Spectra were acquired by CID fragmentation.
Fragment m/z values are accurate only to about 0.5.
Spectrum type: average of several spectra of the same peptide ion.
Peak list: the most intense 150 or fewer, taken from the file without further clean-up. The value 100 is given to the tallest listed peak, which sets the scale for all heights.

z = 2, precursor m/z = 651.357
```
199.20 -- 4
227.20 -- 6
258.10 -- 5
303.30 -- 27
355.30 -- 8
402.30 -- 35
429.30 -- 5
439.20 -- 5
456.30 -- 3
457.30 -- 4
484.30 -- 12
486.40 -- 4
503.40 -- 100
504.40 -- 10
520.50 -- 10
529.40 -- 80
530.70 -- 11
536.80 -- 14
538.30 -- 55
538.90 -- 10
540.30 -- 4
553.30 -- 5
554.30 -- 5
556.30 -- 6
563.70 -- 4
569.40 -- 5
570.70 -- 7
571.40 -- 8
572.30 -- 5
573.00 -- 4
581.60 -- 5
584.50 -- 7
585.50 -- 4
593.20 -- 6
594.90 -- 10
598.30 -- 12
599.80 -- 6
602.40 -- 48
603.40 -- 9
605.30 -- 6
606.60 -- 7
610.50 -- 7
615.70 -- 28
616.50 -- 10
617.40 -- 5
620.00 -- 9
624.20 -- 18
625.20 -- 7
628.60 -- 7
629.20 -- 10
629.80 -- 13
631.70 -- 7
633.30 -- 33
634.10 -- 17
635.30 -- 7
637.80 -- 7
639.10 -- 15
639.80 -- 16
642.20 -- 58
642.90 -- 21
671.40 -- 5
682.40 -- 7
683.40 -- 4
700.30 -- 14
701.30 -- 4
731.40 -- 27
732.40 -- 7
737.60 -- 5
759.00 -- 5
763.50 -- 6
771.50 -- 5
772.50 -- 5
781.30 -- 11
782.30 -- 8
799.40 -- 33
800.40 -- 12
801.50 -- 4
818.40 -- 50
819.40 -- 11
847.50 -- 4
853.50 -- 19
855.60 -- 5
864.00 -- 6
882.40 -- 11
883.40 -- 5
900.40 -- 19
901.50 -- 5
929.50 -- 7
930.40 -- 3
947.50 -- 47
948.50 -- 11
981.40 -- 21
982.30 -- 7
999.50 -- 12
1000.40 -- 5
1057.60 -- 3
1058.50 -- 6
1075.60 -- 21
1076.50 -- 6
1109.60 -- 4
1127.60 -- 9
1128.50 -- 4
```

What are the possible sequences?
LLQESEVTVQR
Estimated confidence: secure

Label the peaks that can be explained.
- y4, 503.40
- y9-H2O^2+, 529.40
- precursor-H2O^2+, 642.20
- y9^2+, 538.30
- y7, 818.40
- y5, 602.40
- y8, 947.50
- y3, 402.30
- b7, 799.40
- y6, 731.40
- y2, 303.30
- y9, 1075.60
- b8, 900.40
- b6, 700.30
- b9, 999.50
- b4, 484.30
- b8-H2O, 882.40
- y8 M+1, 948.50
- y7 M+1, 819.40
- y4 M+1, 504.40
- y10^2+, 594.90
- b10, 1127.60
- y5 M+1, 603.40
- b5, 571.40
- b3, 355.30
- b6-H2O, 682.40
- y6 M+1, 732.40
- y8-H2O, 929.50
- y9-NH3, 1058.50
- y9 M+1, 1076.50
- b2, 227.20
- b8 M+1, 901.50
- b9 M+1, 1000.40
- b5-NH3, 554.30
- b5-H2O, 553.30
- b10 M+1, 1128.50
- a2, 199.20
- b10-H2O, 1109.60
- b6 M+1, 701.30
- y9-H2O, 1057.60
- a4, 456.30

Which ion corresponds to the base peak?
m/z: 503.40 | Ion: y4 | Description: the last 4 residues (TVQR), charge 1+

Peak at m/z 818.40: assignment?
m/z 818.40, ion y7, the last 7 residues (SEVTVQR), charge 1+.

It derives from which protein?
Vacuolar protein sorting-associated protein 1 (vps1, Q9URZ5), residues 647 to 657.